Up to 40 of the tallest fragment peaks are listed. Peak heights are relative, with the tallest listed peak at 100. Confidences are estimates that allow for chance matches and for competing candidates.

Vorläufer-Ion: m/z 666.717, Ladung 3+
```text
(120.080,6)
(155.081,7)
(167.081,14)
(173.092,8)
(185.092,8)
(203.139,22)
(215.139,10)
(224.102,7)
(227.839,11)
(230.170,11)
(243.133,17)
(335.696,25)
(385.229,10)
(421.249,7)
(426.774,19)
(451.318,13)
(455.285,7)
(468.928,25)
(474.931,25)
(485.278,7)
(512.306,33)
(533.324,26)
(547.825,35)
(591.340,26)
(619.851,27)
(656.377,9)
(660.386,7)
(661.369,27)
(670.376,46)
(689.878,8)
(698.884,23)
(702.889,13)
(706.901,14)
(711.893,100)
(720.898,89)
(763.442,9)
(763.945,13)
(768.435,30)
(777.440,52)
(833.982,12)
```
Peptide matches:
#1 (+304.21)-K(+304.21)DGNASGTTLLEAL: 99%
Modified residues: a TMTpro tag on the N-terminus and a TMTpro tag on K1
Elemental formula: C74[13C]14H150N18[15N]4O29
Theoretical neutral mass: 1997.1290 Da
Matched intensity: 64%
Bond coverage: 11 of 13
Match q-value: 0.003
Peak annotations: b9-H2O++ at 711.893, b9++ at 720.898, b10++ at 777.440, b8++ at 670.376, b5++ at 547.825, b4++ at 512.306, b10-H2O++ at 768.435, b7++ at 619.851, b8-H2O++ at 661.369, b6++ at 591.340, y2+ at 203.139, b2++ at 426.774, internal LE at 243.133, b11++ at 833.982, internal TL at 215.139, b3++ at 455.285

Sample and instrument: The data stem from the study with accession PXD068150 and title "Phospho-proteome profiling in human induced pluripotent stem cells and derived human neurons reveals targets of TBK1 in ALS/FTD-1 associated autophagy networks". Biological source: Homo sapiens. Recorded for this sample: method: TMTpro 18-plex, Orbitrap HCD MS2. The protein sample was treated with trypsin for digestion. Note that fragmentation was by HCD.